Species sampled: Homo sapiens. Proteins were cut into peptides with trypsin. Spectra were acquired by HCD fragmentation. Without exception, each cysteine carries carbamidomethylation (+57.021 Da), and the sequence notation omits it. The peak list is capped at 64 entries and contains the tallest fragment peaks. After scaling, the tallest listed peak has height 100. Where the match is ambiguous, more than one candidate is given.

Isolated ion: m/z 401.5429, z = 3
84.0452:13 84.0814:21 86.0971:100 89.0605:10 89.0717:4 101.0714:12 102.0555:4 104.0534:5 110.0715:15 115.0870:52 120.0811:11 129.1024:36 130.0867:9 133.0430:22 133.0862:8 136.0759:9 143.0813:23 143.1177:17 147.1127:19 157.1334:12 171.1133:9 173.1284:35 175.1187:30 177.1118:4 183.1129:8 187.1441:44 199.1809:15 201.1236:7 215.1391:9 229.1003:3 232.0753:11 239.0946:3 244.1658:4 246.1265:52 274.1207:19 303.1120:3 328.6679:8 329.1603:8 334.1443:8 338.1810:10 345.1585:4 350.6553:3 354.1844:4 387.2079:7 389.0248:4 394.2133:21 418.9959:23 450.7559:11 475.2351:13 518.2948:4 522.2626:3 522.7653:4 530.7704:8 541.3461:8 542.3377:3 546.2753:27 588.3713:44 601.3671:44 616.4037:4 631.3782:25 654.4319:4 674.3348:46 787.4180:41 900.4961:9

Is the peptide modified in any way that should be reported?
Modifications to report: none.

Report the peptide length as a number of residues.
The peptide has 10 residues.

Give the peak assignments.
175.12 is y1 +R, 338.18 is y2 +Y, 475.24 is y3 +H, 546.28 is y4 +A, 674.33 is y5 +Q, 787.42 is y6 +I, 394.21 is y6 2+, 900.50 is y7 +L, 450.76 is y7 2+, 530.77 is y8 2+ +C, 354.18 is y8 3+, 143.08 is b2 +AA, 303.11 is b3 +C, 329.16 is y5-NH3 2+, 115.09 is a2, 232.08 is int(AC), 246.13 is int(CL-CO), 274.12 is int(CL), 345.16 is int(ACL), 387.21 is int(CLI), 84.05 is imm(Q-NH3), 86.10 is imm(L/I), 101.07 is imm(Q), 110.07 is imm(H), 133.04 is imm(C(cam)), 136.08 is imm(Y)

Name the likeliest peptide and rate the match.
AACLIQAHYR, very high, 99%